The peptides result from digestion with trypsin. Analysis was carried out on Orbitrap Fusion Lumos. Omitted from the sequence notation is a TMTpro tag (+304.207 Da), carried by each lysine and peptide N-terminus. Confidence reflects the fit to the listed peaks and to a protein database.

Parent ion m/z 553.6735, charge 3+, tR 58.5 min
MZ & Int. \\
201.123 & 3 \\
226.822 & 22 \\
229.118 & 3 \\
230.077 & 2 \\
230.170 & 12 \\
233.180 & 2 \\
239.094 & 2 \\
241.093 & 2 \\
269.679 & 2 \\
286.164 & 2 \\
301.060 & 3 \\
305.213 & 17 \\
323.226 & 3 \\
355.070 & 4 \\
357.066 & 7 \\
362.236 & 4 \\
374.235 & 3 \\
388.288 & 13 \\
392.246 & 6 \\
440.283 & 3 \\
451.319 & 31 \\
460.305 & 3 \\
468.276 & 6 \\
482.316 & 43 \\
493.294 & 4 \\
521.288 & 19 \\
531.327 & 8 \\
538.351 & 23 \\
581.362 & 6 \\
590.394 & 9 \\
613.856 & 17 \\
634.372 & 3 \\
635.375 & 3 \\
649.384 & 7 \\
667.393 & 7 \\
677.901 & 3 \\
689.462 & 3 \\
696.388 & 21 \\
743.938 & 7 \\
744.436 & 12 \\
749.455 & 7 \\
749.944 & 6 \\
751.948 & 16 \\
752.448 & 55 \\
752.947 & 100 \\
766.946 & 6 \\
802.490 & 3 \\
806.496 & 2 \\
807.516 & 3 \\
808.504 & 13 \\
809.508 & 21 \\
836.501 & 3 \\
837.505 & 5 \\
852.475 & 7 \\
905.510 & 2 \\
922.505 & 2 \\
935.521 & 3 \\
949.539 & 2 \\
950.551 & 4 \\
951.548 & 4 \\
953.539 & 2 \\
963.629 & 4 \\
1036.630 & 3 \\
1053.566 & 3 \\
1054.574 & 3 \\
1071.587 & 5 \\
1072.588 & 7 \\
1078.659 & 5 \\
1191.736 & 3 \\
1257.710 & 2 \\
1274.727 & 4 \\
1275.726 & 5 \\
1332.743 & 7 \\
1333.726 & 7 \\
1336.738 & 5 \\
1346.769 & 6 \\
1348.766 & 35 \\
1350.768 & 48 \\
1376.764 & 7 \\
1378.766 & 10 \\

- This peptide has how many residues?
  9 amino acid residues.

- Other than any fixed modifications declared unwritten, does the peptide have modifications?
  No, nothing to report.

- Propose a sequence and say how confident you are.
  YLDGVTVRK 99%

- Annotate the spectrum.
  451.319,y1
963.629,y6
482.316,y6 2+
1078.659,y7
1191.736,y8
468.276,b1
581.362,b2
696.388,b3
852.475,b5
590.394,y2-NH3
689.462,y3-NH3
935.521,b6-H2O
440.283,a1
305.213,whole tag

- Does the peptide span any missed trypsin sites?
  After R8; 1 in total.

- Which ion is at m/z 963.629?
  m/z 963.629 is labelled y6, which refers to the last 6 residues (GVTVRK), charge 1+.